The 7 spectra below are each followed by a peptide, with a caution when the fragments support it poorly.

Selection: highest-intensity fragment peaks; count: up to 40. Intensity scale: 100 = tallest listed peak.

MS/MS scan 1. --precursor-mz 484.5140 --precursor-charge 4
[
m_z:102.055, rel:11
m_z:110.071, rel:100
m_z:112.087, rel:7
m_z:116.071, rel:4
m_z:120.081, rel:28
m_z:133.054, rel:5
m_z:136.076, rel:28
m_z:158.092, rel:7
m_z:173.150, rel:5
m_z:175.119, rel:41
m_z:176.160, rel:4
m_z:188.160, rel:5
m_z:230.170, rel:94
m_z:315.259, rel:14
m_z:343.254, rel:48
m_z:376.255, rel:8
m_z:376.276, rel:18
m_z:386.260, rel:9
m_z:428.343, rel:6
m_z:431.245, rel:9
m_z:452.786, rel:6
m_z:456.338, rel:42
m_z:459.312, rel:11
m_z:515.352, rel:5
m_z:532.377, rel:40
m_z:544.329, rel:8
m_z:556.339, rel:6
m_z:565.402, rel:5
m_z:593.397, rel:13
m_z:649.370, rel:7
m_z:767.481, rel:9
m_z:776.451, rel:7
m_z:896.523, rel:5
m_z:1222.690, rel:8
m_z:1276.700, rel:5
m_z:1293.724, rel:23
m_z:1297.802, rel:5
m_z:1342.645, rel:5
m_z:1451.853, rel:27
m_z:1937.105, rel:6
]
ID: (tmt)-IIHGSGYSDEDK(tmt)R
Certainty: 0.90
Other possibilities: (tmt)-IIHGSGYSDEDRK(tmt) (0.05)
The fragments do not clearly separate these candidates.
Elemental formula: C78[13C]8H137N21[15N]2O27
Precursor error: +0.3 ppm
Annotation under the best match:
[
m_z:102.055, rel:11, label:imm E
m_z:110.071, rel:100, label:imm H
m_z:112.087, rel:7, label:imm R-17
m_z:116.071, rel:4, label:?
m_z:120.081, rel:28, label:?
m_z:133.054, rel:5, label:?
m_z:136.076, rel:28, label:imm Y
m_z:158.092, rel:7, label:y1-17
m_z:173.150, rel:5, label:?
m_z:175.119, rel:41, label:y1
m_z:176.160, rel:4, label:?
m_z:188.160, rel:5, label:?
m_z:230.170, rel:94, label:intact tag
m_z:315.259, rel:14, label:a1
m_z:343.254, rel:48, label:b1
m_z:376.255, rel:8, label:?
m_z:376.276, rel:18, label:?
m_z:386.260, rel:9, label:?
m_z:428.343, rel:6, label:a2
m_z:431.245, rel:9, label:?
m_z:452.786, rel:6, label:?
m_z:456.338, rel:42, label:b2
m_z:459.312, rel:11, label:?
m_z:515.352, rel:5, label:y2-17
m_z:532.377, rel:40, label:y2
m_z:544.329, rel:8, label:?
m_z:556.339, rel:6, label:?
m_z:565.402, rel:5, label:a3
m_z:593.397, rel:13, label:b3
m_z:649.370, rel:7, label:?
m_z:767.481, rel:9, label:?
m_z:776.451, rel:7, label:y4
m_z:896.523, rel:5, label:?
m_z:1222.690, rel:8, label:?
m_z:1276.700, rel:5, label:?
m_z:1293.724, rel:23, label:?
m_z:1297.802, rel:5, label:?
m_z:1342.645, rel:5, label:y10
m_z:1451.853, rel:27, label:?
m_z:1937.105, rel:6, label:?
]

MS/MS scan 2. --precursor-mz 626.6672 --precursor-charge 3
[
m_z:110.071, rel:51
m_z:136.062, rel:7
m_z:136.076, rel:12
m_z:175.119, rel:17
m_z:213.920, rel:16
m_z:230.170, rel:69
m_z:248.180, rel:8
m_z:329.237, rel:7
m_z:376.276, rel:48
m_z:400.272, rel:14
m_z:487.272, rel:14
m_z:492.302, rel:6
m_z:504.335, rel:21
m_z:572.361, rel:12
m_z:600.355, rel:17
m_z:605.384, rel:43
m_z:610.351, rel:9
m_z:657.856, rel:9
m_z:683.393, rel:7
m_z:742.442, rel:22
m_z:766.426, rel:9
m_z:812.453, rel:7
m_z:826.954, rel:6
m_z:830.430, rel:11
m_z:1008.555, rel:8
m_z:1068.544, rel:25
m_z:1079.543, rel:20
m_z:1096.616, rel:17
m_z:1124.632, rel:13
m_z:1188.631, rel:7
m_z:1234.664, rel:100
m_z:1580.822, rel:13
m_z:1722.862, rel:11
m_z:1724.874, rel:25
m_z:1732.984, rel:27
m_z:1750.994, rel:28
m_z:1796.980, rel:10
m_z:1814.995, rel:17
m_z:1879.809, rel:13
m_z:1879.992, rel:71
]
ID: (tmt)-EQIM(ox)M(ox)LEHTQK(tmt)
Certainty: 0.99
Elemental formula: C74[13C]8H138N18[15N]2O25S2
Precursor error: +0.3 ppm
Annotation:
[
m_z:110.071, rel:51, label:imm H
m_z:136.062, rel:7, label:?
m_z:136.076, rel:12, label:?
m_z:175.119, rel:17, label:?
m_z:213.920, rel:16, label:?
m_z:230.170, rel:69, label:intact tag
m_z:248.180, rel:8, label:?
m_z:329.237, rel:7, label:?
m_z:376.276, rel:48, label:y1
m_z:400.272, rel:14, label:?
m_z:487.272, rel:14, label:b2
m_z:492.302, rel:6, label:?
m_z:504.335, rel:21, label:y2
m_z:572.361, rel:12, label:a3
m_z:600.355, rel:17, label:b3
m_z:605.384, rel:43, label:y3
m_z:610.351, rel:9, label:?
m_z:657.856, rel:9, label:?
m_z:683.393, rel:7, label:b4-64
m_z:742.442, rel:22, label:y4
m_z:766.426, rel:9, label:?
m_z:812.453, rel:7, label:?
m_z:826.954, rel:6, label:?
m_z:830.430, rel:11, label:b5-64
m_z:1008.555, rel:8, label:?
m_z:1068.544, rel:25, label:?
m_z:1079.543, rel:20, label:?
m_z:1096.616, rel:17, label:?
m_z:1124.632, rel:13, label:?
m_z:1188.631, rel:7, label:?
m_z:1234.664, rel:100, label:?
m_z:1580.822, rel:13, label:?
m_z:1722.862, rel:11, label:?
m_z:1724.874, rel:25, label:?
m_z:1732.984, rel:27, label:?
m_z:1750.994, rel:28, label:?
m_z:1796.980, rel:10, label:?
m_z:1814.995, rel:17, label:?
m_z:1879.809, rel:13, label:?
m_z:1879.992, rel:71, label:?
]

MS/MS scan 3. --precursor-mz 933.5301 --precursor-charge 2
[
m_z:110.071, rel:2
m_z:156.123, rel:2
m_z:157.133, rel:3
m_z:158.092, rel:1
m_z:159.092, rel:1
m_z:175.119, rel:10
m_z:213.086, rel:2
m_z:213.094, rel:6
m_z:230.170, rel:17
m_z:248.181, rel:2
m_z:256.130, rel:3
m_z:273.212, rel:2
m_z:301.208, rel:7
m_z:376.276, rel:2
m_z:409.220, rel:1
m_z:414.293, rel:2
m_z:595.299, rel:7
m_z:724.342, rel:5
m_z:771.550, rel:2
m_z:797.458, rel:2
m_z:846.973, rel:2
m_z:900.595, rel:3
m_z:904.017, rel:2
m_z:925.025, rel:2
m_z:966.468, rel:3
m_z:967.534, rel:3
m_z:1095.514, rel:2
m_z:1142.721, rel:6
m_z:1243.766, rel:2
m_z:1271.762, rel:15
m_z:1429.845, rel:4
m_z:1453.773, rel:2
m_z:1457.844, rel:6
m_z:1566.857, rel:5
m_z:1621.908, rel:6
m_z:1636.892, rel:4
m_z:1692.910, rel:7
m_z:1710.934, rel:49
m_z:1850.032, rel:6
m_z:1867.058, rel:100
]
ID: (tmt)-AIK(tmt)ELEEWYAR
Certainty: 0.99
Elemental formula: C81[13C]8H138N18[15N]2O23
Precursor error: +0.2 ppm
Annotation:
[
m_z:110.071, rel:2, label:?
m_z:156.123, rel:2, label:?
m_z:157.133, rel:3, label:?
m_z:158.092, rel:1, label:y1-17
m_z:159.092, rel:1, label:imm W
m_z:175.119, rel:10, label:y1
m_z:213.086, rel:2, label:?
m_z:213.094, rel:6, label:?
m_z:230.170, rel:17, label:intact tag
m_z:248.181, rel:2, label:?
m_z:256.130, rel:3, label:?
m_z:273.212, rel:2, label:a1
m_z:301.208, rel:7, label:b1
m_z:376.276, rel:2, label:?
m_z:409.220, rel:1, label:y3
m_z:414.293, rel:2, label:b2
m_z:595.299, rel:7, label:y4
m_z:724.342, rel:5, label:y5
m_z:771.550, rel:2, label:b3
m_z:797.458, rel:2, label:?
m_z:846.973, rel:2, label:?
m_z:900.595, rel:3, label:b4
m_z:904.017, rel:2, label:?
m_z:925.025, rel:2, label:precursor-17(2+)
m_z:966.468, rel:3, label:y7
m_z:967.534, rel:3, label:?
m_z:1095.514, rel:2, label:y8
m_z:1142.721, rel:6, label:b6
m_z:1243.766, rel:2, label:a7
m_z:1271.762, rel:15, label:b7
m_z:1429.845, rel:4, label:a8
m_z:1453.773, rel:2, label:?
m_z:1457.844, rel:6, label:b8
m_z:1566.857, rel:5, label:?
m_z:1621.908, rel:6, label:?
m_z:1636.892, rel:4, label:?
m_z:1692.910, rel:7, label:?
m_z:1710.934, rel:49, label:?
m_z:1850.032, rel:6, label:?
m_z:1867.058, rel:100, label:?
]

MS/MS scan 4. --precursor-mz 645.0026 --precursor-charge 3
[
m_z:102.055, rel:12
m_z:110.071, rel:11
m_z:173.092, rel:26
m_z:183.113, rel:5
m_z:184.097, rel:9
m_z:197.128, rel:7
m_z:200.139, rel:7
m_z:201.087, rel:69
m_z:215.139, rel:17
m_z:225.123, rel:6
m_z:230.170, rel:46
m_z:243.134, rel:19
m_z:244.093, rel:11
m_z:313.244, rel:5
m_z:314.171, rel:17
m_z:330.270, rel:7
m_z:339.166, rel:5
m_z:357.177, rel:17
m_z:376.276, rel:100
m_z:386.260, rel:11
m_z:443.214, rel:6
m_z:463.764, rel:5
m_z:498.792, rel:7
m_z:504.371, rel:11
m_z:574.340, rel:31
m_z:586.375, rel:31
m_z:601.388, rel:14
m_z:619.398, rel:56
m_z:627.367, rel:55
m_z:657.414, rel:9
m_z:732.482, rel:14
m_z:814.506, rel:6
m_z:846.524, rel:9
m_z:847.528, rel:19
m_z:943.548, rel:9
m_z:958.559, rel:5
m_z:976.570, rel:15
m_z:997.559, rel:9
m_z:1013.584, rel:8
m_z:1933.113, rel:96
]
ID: (tmt)-SSDGSLSHEEDLAK(tmt)
Certainty: 0.60
Annotation:
[
m_z:102.055, rel:12, label:imm E
m_z:110.071, rel:11, label:imm H
m_z:173.092, rel:26, label:?
m_z:183.113, rel:5, label:?
m_z:184.097, rel:9, label:?
m_z:197.128, rel:7, label:?
m_z:200.139, rel:7, label:?
m_z:201.087, rel:69, label:?
m_z:215.139, rel:17, label:?
m_z:225.123, rel:6, label:?
m_z:230.170, rel:46, label:intact tag
m_z:243.134, rel:19, label:?
m_z:244.093, rel:11, label:?
m_z:313.244, rel:5, label:?
m_z:314.171, rel:17, label:?
m_z:330.270, rel:7, label:?
m_z:339.166, rel:5, label:?
m_z:357.177, rel:17, label:?
m_z:376.276, rel:100, label:y1
m_z:386.260, rel:11, label:?
m_z:443.214, rel:6, label:?
m_z:463.764, rel:5, label:?
m_z:498.792, rel:7, label:?
m_z:504.371, rel:11, label:?
m_z:574.340, rel:31, label:?
m_z:586.375, rel:31, label:?
m_z:601.388, rel:14, label:?
m_z:619.398, rel:56, label:?
m_z:627.367, rel:55, label:?
m_z:657.414, rel:9, label:y4-18
m_z:732.482, rel:14, label:?
m_z:814.506, rel:6, label:?
m_z:846.524, rel:9, label:?
m_z:847.528, rel:19, label:?
m_z:943.548, rel:9, label:?
m_z:958.559, rel:5, label:?
m_z:976.570, rel:15, label:?
m_z:997.559, rel:9, label:?
m_z:1013.584, rel:8, label:?
m_z:1933.113, rel:96, label:?
]

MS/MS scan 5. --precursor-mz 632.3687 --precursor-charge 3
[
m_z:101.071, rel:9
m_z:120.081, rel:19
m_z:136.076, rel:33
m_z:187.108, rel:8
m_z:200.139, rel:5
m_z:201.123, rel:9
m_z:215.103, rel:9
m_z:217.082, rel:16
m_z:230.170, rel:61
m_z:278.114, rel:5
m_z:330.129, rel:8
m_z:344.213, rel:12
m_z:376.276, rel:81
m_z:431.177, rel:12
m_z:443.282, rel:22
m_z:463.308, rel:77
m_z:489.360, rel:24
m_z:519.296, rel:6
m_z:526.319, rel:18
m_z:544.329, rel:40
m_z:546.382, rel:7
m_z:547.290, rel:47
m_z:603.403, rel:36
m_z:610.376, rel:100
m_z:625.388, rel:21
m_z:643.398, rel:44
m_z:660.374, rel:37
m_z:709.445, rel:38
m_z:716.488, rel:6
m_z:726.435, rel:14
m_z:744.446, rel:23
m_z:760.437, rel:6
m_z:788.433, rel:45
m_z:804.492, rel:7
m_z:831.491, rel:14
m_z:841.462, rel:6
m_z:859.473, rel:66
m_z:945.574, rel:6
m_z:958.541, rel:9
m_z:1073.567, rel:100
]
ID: (tmt)-NVTVTDVDIVFSK(tmt)
Certainty: 0.99
Elemental formula: C80[13C]8H145N17[15N]2O26
Precursor error: +1.3 ppm
Annotation:
[
m_z:101.071, rel:9, label:?
m_z:120.081, rel:19, label:imm F
m_z:136.076, rel:33, label:?
m_z:187.108, rel:8, label:int DV-28
m_z:200.139, rel:5, label:?
m_z:201.123, rel:9, label:int VT
m_z:215.103, rel:9, label:int DV
m_z:217.082, rel:16, label:int TD
m_z:230.170, rel:61, label:intact tag
m_z:278.114, rel:5, label:?
m_z:330.129, rel:8, label:int DVD
m_z:344.213, rel:12, label:b1
m_z:376.276, rel:81, label:y1
m_z:431.177, rel:12, label:int TDVD
m_z:443.282, rel:22, label:b2
m_z:463.308, rel:77, label:y2
m_z:489.360, rel:24, label:?
m_z:519.296, rel:6, label:?
m_z:526.319, rel:18, label:b3-18
m_z:544.329, rel:40, label:b3
m_z:546.382, rel:7, label:?
m_z:547.290, rel:47, label:?
m_z:603.403, rel:36, label:?
m_z:610.376, rel:100, label:y3
m_z:625.388, rel:21, label:b4-18
m_z:643.398, rel:44, label:b4
m_z:660.374, rel:37, label:?
m_z:709.445, rel:38, label:y4
m_z:716.488, rel:6, label:?
m_z:726.435, rel:14, label:b5-18
m_z:744.446, rel:23, label:b5
m_z:760.437, rel:6, label:?
m_z:788.433, rel:45, label:?
m_z:804.492, rel:7, label:?
m_z:831.491, rel:14, label:?
m_z:841.462, rel:6, label:b6-18
m_z:859.473, rel:66, label:b6
m_z:945.574, rel:6, label:?
m_z:958.541, rel:9, label:b7
m_z:1073.567, rel:100, label:b8
]

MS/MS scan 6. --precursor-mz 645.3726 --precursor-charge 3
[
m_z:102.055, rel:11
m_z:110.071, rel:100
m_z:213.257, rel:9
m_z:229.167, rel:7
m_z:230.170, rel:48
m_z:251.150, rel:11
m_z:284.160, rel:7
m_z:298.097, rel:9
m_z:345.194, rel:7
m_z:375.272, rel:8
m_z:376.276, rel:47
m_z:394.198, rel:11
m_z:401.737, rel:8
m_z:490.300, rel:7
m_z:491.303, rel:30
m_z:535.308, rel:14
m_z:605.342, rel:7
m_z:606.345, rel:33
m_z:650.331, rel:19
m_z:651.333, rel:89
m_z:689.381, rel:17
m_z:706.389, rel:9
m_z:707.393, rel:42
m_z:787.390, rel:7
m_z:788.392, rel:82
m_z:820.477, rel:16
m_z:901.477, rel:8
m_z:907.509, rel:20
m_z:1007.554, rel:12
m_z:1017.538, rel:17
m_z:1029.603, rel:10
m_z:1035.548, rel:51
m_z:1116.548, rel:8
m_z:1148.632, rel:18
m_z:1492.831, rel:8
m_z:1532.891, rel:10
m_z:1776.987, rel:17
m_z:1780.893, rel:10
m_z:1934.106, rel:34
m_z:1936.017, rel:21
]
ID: (tmt)-GDLPREPLVATNLPGR
Certainty: 0.60
Other possibilities: (tmt)-VFNWSSRLTTHK(tmt) (0.05)
The fragments do not clearly separate these candidates.
Annotation under the best match:
[
m_z:102.055, rel:11, label:imm E
m_z:110.071, rel:100, label:?
m_z:213.257, rel:9, label:?
m_z:229.167, rel:7, label:?
m_z:230.170, rel:48, label:intact tag
m_z:251.150, rel:11, label:?
m_z:284.160, rel:7, label:?
m_z:298.097, rel:9, label:?
m_z:345.194, rel:7, label:?
m_z:375.272, rel:8, label:?
m_z:376.276, rel:47, label:?
m_z:394.198, rel:11, label:?
m_z:401.737, rel:8, label:?
m_z:490.300, rel:7, label:?
m_z:491.303, rel:30, label:?
m_z:535.308, rel:14, label:?
m_z:605.342, rel:7, label:?
m_z:606.345, rel:33, label:?
m_z:650.331, rel:19, label:?
m_z:651.333, rel:89, label:?
m_z:689.381, rel:17, label:?
m_z:706.389, rel:9, label:?
m_z:707.393, rel:42, label:?
m_z:787.390, rel:7, label:?
m_z:788.392, rel:82, label:?
m_z:820.477, rel:16, label:?
m_z:901.477, rel:8, label:?
m_z:907.509, rel:20, label:?
m_z:1007.554, rel:12, label:?
m_z:1017.538, rel:17, label:?
m_z:1029.603, rel:10, label:?
m_z:1035.548, rel:51, label:?
m_z:1116.548, rel:8, label:?
m_z:1148.632, rel:18, label:y11-18
m_z:1492.831, rel:8, label:b12
m_z:1532.891, rel:10, label:y14
m_z:1776.987, rel:17, label:?
m_z:1780.893, rel:10, label:?
m_z:1934.106, rel:34, label:precursor
m_z:1936.017, rel:21, label:?
]

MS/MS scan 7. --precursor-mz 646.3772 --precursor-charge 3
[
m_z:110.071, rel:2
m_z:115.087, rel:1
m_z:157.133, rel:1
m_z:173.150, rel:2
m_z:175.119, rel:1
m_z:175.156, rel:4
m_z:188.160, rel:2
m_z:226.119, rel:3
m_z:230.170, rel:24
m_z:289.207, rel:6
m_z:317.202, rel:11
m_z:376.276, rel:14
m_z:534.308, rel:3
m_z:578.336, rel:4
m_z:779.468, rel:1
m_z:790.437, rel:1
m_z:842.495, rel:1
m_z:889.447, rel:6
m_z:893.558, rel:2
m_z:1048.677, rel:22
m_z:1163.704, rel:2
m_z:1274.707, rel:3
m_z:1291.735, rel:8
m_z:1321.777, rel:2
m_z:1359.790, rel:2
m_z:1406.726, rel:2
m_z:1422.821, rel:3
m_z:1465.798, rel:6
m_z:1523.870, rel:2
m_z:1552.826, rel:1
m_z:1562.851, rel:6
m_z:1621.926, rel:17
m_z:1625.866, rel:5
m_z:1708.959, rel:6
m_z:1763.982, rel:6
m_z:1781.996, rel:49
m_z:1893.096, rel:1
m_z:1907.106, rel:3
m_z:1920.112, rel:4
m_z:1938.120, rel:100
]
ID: (tmt)-SPTTSADLK(tmt)SDK(tmt)
Certainty: 0.99
Elemental formula: C75[13C]12H148N17[15N]3O28
Precursor error: +0.6 ppm
Annotation:
[
m_z:110.071, rel:2, label:?
m_z:115.087, rel:1, label:?
m_z:157.133, rel:1, label:?
m_z:173.150, rel:2, label:?
m_z:175.119, rel:1, label:?
m_z:175.156, rel:4, label:?
m_z:188.160, rel:2, label:?
m_z:226.119, rel:3, label:?
m_z:230.170, rel:24, label:intact tag
m_z:289.207, rel:6, label:a1
m_z:317.202, rel:11, label:b1
m_z:376.276, rel:14, label:y1
m_z:534.308, rel:3, label:?
m_z:578.336, rel:4, label:y3
m_z:779.468, rel:1, label:?
m_z:790.437, rel:1, label:?
m_z:842.495, rel:1, label:?
m_z:889.447, rel:6, label:b7
m_z:893.558, rel:2, label:?
m_z:1048.677, rel:22, label:y5
m_z:1163.704, rel:2, label:y6
m_z:1274.707, rel:3, label:?
m_z:1291.735, rel:8, label:?
m_z:1321.777, rel:2, label:y8
m_z:1359.790, rel:2, label:b9
m_z:1406.726, rel:2, label:?
m_z:1422.821, rel:3, label:y9
m_z:1465.798, rel:6, label:?
m_z:1523.870, rel:2, label:y10
m_z:1552.826, rel:1, label:?
m_z:1562.851, rel:6, label:?
m_z:1621.926, rel:17, label:?
m_z:1625.866, rel:5, label:?
m_z:1708.959, rel:6, label:?
m_z:1763.982, rel:6, label:?
m_z:1781.996, rel:49, label:?
m_z:1893.096, rel:1, label:?
m_z:1907.106, rel:3, label:?
m_z:1920.112, rel:4, label:?
m_z:1938.120, rel:100, label:?
]

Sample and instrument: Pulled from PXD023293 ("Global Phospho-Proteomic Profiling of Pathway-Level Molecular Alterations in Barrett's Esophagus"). Sample: Homo sapiens. Proteins were cut into peptides with trypsin. MS instrument: Q Exactive HF-X. Peaks come from MaxQuant's processed lists, in which most multiply charged fragments are given as 1+.